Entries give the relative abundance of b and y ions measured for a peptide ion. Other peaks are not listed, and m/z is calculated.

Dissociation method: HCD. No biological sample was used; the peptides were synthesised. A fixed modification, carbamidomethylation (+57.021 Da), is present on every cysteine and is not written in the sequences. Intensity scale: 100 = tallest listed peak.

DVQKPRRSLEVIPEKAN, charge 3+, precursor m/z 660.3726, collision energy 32
133.0608;14 y1
204.0979;13 y2
215.1026;2 b2
332.1928;5 y3
343.1612;1 b3
440.7592;1 b7(2+)
558.2882;6 y5
605.3386;13 b10(2+)
628.3539;2 y11(2+)
654.8727;14 b11(2+)
671.3723;1 y6
711.4148;64 b12(2+)
759.9412;4 b13(2+)
824.4625;100 b14(2+)
880.5112;3 b7
888.5099;42 b15(2+)
924.0285;5 b16(2+)

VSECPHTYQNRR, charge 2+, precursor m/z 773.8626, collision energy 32
175.1190;51 y1
476.1810;9 b4
536.2758;40 y8(2+)
616.2911;100 y9(2+)
680.8124;6 y10(2+)
686.8068;9 b11(2+)
710.2927;6 b6
724.3284;14 y11(2+)
811.3403;6 b7
1071.5443;8 y8
1372.6062;20 b11

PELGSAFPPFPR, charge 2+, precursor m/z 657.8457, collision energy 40
175.1190;60 y1
227.1026;100 b2
272.1717;21 y2
340.1867;13 b3
397.2082;6 b4
516.2929;12 y4
613.3456;52 y5
760.4141;17 y6
831.4512;11 y7
918.4832;11 y8
975.5047;35 y9
1088.5887;29 y10
1217.6313;9 y11

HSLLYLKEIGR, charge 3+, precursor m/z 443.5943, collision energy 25
175.1190;4 y1
225.0982;14 b2
232.1404;10 y2
237.6372;1 y4(2+)
301.6847;28 y5(2+)
307.6685;2 b5(2+)
338.1823;7 b3
345.2245;28 y3
358.2267;14 y6(2+)
364.2105;1 b6(2+)
428.2580;1 b7(2+)
439.7584;11 y7(2+)
451.2664;33 b4
474.2671;100 y4
492.7793;11 b8(2+)
496.3004;7 y8(2+)
549.3213;3 b9(2+)
552.8424;19 y9(2+)
596.3585;61 y10(2+)
602.3621;61 y5
614.3297;55 b5
715.4461;13 y6
727.4138;32 b6
855.5087;2 b7
878.5094;6 y7
991.5935;2 y8

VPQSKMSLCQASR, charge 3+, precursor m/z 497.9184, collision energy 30
175.1190;19 y1
197.1284;18 b2
262.1510;17 y2
311.1423;17 y5(2+)
333.1881;45 y3
461.2467;58 y4
540.7681;13 y9(2+)
584.2841;79 y10(2+)
621.2773;89 y5
648.3134;67 y11(2+)
659.3181;12 b12(2+)
696.8398;100 y12(2+)
734.3614;21 y6
821.3934;51 y7
952.4339;42 y8
1080.5288;6 y9
1167.5609;19 y10

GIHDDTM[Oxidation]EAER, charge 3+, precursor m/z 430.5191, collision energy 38
171.1128;9 b2
175.1190;99 y1
304.1616;52 y2
308.1717;27 b3
375.1987;100 y3
423.1987;12 b4
504.2412;99 y4
538.2256;26 b5
639.2733;28 b6

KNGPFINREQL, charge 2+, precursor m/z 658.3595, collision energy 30
132.1019;4 y1
243.1452;25 b2
260.1605;5 y2
300.1666;10 b3
389.2031;1 y3
464.2616;2 b8(2+)
508.7798;16 y8(2+)
528.7829;13 b9(2+)
537.2905;12 y9(2+)
544.2878;3 b5
545.3042;11 y4
592.8122;30 b10(2+)
594.3120;7 y10(2+)
657.3719;9 b6
659.3471;54 y5
771.4148;2 b7
772.4312;28 y6
919.4996;13 y7
927.5159;3 b8
1016.5524;44 y8
1056.5585;10 b9
1073.5739;100 y9
1187.6167;80 y10

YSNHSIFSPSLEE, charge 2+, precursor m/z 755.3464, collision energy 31
148.0604;76 y1
277.1030;30 y2
390.1871;14 y3
502.2045;16 b4
517.2405;17 b9(2+)
560.7565;30 b10(2+)
574.2719;88 y5
589.2365;60 b5
702.3206;62 b6
808.3723;19 y7
849.3890;55 b7
936.4210;100 b8
1120.5059;52 b10
1233.5898;19 b11

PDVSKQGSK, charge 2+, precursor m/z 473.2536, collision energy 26
147.1128;22 y1
213.0870;100 b2
234.1448;3 y2
291.1663;9 y3
312.1554;40 b3
367.2138;22 y7(2+)
399.1874;6 b4
419.2249;6 y4
424.7273;30 y8(2+)
527.2824;5 b5
547.3198;16 y5
634.3519;86 y6
655.3409;5 b6
733.4203;92 y7
799.3945;11 b8
848.4472;92 y8